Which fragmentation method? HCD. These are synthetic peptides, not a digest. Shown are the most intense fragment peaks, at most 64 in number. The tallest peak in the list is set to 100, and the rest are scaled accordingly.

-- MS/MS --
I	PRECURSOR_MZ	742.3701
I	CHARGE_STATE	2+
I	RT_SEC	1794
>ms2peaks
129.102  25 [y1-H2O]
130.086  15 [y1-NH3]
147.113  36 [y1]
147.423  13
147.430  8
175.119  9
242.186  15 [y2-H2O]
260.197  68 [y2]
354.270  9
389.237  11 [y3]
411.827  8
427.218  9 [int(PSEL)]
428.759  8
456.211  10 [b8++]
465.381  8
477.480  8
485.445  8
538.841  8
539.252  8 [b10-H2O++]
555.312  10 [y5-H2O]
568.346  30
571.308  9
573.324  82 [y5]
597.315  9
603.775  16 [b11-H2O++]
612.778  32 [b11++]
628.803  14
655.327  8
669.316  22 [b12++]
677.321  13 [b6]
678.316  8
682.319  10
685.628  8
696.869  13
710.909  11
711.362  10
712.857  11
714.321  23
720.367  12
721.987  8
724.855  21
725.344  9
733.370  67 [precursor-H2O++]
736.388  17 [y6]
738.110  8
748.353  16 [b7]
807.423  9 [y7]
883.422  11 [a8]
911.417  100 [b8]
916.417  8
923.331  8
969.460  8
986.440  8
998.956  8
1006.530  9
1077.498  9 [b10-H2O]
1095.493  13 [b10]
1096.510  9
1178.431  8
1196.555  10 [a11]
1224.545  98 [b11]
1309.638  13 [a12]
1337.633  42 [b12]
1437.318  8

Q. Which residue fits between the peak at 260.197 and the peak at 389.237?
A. The residue matching the gap of 129.040 is glutamate (E), residue mass 129.043.

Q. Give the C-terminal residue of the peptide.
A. Lysine, symbol K.

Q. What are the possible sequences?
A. VC[+57.0215]GRGFAYPSELK [0.99]

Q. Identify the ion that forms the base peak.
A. That peak, m/z 911.417, is b8: the first 8 residues (VCGRGFAY), charge 1+.

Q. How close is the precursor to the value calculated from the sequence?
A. The calculated m/z equals 742.3717; accordingly, the error equals -2.2 ppm.

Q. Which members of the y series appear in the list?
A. y1, y2, y3, y5, y6 and y7.